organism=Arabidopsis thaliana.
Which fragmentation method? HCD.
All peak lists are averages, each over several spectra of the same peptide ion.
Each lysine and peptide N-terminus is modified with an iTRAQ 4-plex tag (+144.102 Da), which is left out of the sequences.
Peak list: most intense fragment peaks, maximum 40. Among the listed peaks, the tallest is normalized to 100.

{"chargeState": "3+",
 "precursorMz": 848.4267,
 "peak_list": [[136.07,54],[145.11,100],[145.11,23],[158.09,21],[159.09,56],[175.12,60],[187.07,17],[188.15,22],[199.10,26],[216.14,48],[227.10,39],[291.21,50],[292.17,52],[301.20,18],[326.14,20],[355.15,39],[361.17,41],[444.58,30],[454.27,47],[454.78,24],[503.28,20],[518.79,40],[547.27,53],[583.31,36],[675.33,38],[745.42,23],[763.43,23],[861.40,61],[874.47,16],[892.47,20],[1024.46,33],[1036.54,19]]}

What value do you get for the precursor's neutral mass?
2542.258 Da. Working: subtract the proton mass 1.00728 from the m/z, then multiply by 3.

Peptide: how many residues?
Number of residues: 18.

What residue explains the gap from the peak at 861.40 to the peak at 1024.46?
A residue mass of 163.06, that of tyrosine (Y), matches the observed gap of 163.06.

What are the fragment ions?
175.12: y1 +R; 361.17: y3 +GE; 547.27: y5 +SV; 675.33: y6 +Q; 861.40: y7 +W; 1024.46: y8 +Y; 292.17: b1 +F; 454.27: b5^2; 518.79: b6^2 +E; 583.31: b7^2 +E; 158.09: y1-NH3; 187.07: internal-GE; 199.10: internal-EP-CO; 227.10: internal-EP; 355.15: internal-PEQ; 503.28: internal-TKE; 136.07: imm Y; 159.09: imm W; 145.11: tag ion; 454.78: b5^2 iso1

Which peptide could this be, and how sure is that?
FITKEEEPEQYWQSVGER (very strong, 99%)

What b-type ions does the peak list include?
b1, b5, b6 and b7.

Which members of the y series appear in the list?
y1, y3, y5, y6, y7 and y8.